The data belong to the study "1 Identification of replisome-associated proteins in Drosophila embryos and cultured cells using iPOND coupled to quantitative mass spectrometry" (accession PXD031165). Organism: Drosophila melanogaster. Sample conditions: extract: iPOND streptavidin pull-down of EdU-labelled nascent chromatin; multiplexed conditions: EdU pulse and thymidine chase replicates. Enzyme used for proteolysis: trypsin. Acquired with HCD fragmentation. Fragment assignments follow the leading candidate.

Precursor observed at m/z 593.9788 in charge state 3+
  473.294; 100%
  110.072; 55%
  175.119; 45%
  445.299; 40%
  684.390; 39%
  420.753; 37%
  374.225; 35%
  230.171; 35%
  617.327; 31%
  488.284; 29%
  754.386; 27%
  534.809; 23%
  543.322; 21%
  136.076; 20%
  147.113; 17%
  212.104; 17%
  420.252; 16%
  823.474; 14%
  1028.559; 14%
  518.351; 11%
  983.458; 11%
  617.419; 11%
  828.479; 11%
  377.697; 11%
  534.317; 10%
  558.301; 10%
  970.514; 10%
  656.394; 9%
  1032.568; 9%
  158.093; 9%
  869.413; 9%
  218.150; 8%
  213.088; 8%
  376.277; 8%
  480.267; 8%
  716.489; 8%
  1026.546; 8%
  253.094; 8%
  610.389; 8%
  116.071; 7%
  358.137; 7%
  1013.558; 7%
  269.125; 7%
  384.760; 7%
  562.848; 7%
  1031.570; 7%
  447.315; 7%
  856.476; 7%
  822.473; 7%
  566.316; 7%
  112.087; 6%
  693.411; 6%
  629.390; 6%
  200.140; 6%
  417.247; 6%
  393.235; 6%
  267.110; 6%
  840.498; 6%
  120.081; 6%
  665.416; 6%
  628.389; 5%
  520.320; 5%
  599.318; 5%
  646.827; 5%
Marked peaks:
110.072: H immonium
112.087: R-NH3 immonium
158.093: y1-NH3
175.119: y1
212.104: int. PN
230.171: cleaved tag
253.094: int. DH
267.110: int. HE
374.225: b2
377.697: y6^2
417.247: y3
445.299: a3
473.294: b3
488.284: y4
599.318: y5-H2O
617.327: y5
646.827: b10^2
656.394: a5
684.390: b5
754.386: y6
869.413: y7
983.458: y8
1026.546: b8
Peptide: (+229.16)-SGVPNLNDHEAIER (99%)
Modifications: a TMT 6/10/11-plex tag on the N-terminus; Chemical formula: C72[13C]4H123N22[15N]O26; Theoretical neutral mass: 1778.9114 Da; Error: +1.8 ppm; Explained intensity: 57%; Backbone bonds with an ion: 10 of 13; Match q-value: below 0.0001; Residues whose order the peaks leave open: S1-G2, P4-N5, I12-E13